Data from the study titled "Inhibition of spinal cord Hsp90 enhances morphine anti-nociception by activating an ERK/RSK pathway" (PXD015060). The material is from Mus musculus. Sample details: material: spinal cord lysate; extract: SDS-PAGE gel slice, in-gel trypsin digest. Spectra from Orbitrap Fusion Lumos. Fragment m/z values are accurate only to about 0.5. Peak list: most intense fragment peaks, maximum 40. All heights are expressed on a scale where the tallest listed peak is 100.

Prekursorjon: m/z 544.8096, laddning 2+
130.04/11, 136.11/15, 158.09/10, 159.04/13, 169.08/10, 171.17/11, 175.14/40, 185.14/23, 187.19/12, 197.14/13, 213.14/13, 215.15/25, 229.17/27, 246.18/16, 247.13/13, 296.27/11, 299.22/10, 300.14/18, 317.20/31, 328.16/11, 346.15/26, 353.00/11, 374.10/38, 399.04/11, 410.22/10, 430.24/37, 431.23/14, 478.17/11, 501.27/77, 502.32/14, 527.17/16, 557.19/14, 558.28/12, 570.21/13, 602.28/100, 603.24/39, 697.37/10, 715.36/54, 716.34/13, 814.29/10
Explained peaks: 175.14 -> y1 | 246.18 -> y2 | 317.20 -> y3 | 430.24 -> y4 | 501.27 -> y5 | 602.28 -> y6 | 715.36 -> y7 | 374.10 -> b3 | 158.09 -> y1-NH3 | 299.22 -> y3-H2O | 300.14 -> y3-NH3 | 697.37 -> y7-H2O | 570.21 -> b5-H2O | 346.15 -> a3 | 136.11 -> Y immonium | 431.23 -> y4 iso1 | 502.32 -> y5 iso1 | 603.24 -> y6 iso1 | 716.34 -> y7 iso1
Proposed peptide: (-17.03)-QYVLTALAAR, 0.99
Mods: ammonia loss on the N-terminus | Chemical formula: C50H81N13O14 | Monoisotopic mass: 1087.6026 Da | Mass error: +1.9 ppm | Intensity explained: 67% | Protein's organism: Mus musculus | Observed mass: 1087.605 Da | Stretches of unproven order: Q1-V3